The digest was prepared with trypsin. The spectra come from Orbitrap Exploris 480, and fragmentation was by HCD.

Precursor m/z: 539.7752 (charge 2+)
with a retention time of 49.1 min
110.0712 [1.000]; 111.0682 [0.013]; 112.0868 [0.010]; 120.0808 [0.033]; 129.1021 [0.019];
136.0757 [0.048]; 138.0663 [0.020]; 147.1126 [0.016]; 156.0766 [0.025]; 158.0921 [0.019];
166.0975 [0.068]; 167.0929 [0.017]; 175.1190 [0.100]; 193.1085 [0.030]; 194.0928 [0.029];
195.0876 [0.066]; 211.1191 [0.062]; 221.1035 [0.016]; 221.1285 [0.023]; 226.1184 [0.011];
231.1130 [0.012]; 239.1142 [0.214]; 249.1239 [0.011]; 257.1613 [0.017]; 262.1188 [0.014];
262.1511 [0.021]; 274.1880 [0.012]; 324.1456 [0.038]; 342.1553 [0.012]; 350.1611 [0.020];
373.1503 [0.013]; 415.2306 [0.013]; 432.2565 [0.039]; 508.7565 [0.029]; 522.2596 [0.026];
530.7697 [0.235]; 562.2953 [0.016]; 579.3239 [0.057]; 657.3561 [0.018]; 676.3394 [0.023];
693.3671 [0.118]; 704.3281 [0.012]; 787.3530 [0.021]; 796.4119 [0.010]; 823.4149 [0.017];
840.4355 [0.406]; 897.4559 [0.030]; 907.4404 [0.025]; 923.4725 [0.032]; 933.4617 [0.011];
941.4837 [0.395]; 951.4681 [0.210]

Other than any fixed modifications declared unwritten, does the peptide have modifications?
No modification to report.

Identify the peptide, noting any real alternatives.
HTFNFGTVR
Estimated confidence: firm
Also possible: n/a

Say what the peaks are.
y1: 175.1190
y2: 274.1880
y4: 432.2565
y5: 579.3239
y6: 693.3671
y7: 840.4355
y8: 941.4837
b2: 239.1142
y1-NH3: 158.0921
y2-NH3: 257.1613
y4-NH3: 415.2306
y5-NH3: 562.2953
y6-NH3: 676.3394
y7-NH3: 823.4149
y8-H2O: 923.4725
b2-H2O: 221.1035
b7-H2O: 787.3530
a2: 211.1191
precursor-H2O^2: 530.7697
internal TF-CO: 221.1285
internal TF-H2O: 231.1130
internal TF: 249.1239
internal FN: 262.1188
imm(H): 110.0712
imm(R-NH3): 112.0868
imm(F): 120.0808

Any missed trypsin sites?
The peptide contains none.

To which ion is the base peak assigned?
The ion observed at m/z 110.0712 is imm(H). It represents the immonium ion of histidine.